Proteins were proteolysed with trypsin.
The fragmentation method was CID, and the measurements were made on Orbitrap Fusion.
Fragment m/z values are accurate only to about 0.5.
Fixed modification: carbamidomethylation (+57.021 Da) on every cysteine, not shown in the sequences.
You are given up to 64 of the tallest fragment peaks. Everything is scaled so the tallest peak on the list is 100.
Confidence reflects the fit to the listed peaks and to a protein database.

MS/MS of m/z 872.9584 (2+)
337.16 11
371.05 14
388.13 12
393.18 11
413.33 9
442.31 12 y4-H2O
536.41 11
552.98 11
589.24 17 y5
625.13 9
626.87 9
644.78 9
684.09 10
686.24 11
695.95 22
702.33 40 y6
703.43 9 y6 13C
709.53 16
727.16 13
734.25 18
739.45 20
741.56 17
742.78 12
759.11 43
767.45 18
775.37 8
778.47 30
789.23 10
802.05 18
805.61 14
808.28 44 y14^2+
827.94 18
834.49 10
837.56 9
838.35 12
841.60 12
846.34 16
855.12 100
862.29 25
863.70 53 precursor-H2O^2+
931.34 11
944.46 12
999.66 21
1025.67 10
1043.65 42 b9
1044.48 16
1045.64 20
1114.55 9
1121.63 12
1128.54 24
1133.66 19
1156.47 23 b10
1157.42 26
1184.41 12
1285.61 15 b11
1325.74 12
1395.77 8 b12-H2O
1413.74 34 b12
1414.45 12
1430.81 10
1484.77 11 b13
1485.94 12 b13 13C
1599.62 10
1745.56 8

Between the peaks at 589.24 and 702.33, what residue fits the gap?
The interval measures 113.09 and matches leucine or isoleucine (L/I), residue mass 113.08.

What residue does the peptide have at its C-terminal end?
Lysine, K.

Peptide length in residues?
15 residues.

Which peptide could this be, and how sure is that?
ESREQATQIIEQANK
How sure: 99%

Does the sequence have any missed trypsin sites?
1 (after R3).

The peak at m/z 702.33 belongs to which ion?
Peak m/z 702.33 -> y6: the last 6 residues (IEQANK), charge 1+.